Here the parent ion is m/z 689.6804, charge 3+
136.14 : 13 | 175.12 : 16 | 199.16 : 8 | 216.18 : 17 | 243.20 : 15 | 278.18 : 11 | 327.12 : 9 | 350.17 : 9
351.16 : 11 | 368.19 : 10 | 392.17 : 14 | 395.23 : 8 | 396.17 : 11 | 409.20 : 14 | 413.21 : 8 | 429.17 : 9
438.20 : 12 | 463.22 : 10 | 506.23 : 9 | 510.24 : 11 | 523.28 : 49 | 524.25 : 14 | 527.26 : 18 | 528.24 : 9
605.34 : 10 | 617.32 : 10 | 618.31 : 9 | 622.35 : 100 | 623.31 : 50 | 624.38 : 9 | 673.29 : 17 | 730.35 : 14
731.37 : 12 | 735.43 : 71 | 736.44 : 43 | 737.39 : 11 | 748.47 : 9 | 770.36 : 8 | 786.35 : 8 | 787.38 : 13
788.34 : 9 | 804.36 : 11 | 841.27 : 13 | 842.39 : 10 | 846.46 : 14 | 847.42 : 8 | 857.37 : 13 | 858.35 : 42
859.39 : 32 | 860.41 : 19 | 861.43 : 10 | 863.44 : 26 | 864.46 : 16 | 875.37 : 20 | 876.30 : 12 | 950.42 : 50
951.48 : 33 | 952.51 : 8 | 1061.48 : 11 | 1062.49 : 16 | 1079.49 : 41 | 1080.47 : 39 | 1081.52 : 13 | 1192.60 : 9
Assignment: QNGINYNALESQIVNSFR - 0.99
Organism: Trichodesmium erythraeum
Order not shown by the fragments: Q1-N2, G3-I4, Y6-N7, S16-F17
Interpreted peaks: immonium Y (136.14); y1 (175.12); b2 (243.20); y6(2+) (368.19); y3-NH3 (392.17); b4-H2O (395.23); b4-NH3 (396.17); y3 (409.20); b4 (413.21); y4-NH3 (506.23); b5-NH3 (510.24); y4 (523.28); y4 13C (524.25); b5 (527.26); y5-NH3 (605.34); y5 (622.35); y5 13C (623.31); b6-NH3 (673.29); y6 (735.43); y6 13C (736.44); b7-H2O (786.35); b7-NH3 (787.38); b7 (804.36); y7-NH3 (846.46); b8-H2O (857.37); b8-NH3 (858.35); y7 (863.44); y7 13C (864.46); b8 (875.37); b8 13C (876.30); y8 (950.42); y8 13C (951.48); y9-NH3 (1062.49); y9 (1079.49); y10 (1192.60)

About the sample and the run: Sample species: Trichodesmium erythraeum IMS101. Sample conditions: strain: IMS101. Peptides were generated by digestion with trypsin. The instrument used was Orbitrap Fusion. Fragment tolerance: 0.5 m/z.